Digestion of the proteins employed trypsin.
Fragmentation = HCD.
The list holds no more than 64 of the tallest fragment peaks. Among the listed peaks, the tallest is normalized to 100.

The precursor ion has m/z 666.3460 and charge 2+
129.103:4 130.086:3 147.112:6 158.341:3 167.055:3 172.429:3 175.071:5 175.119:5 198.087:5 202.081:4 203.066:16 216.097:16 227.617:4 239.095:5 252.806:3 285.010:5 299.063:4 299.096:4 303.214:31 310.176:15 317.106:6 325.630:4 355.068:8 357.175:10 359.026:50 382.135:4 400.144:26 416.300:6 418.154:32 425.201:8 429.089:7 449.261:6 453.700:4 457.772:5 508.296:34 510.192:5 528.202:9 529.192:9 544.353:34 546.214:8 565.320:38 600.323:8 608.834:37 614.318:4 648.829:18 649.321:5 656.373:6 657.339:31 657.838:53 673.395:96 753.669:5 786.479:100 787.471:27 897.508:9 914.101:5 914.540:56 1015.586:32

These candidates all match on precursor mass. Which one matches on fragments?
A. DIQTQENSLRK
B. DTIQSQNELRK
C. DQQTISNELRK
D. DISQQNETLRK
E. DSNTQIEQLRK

DSNTQIEQLRK, candidate E. The counts of b and y ions that match are 5 for A, 4 for B, 4 for C, 4 for D and 16 for E.

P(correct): 99%
Fragment assignments: y6 (786.479); y5 (673.395); y7 (914.540); precursor-NH3^2+ (657.838); y9^2+ (565.320); y10^2+ (608.834); y4 (544.353); y8^2+ (508.296); y8 (1015.586); b4 (418.154); precursor-H2O^2+ (657.339); y2 (303.214); b4-H2O (400.144); b2 (203.066); int NT (216.097); b5-NH3 (529.192); y7-NH3 (897.508); b5-H2O (528.202); y10-NH3^2+ (600.323); b5 (546.214); y7-NH3^2+ (449.261); b3 (317.106); y5-NH3 (656.373); y1 (147.112); y3 (416.300); y7^2+ (457.772); a2 (175.071); int NT-H2O (198.087); y1-H2O (129.103); b3-H2O (299.096); int SN (202.081); y1-NH3 (130.086)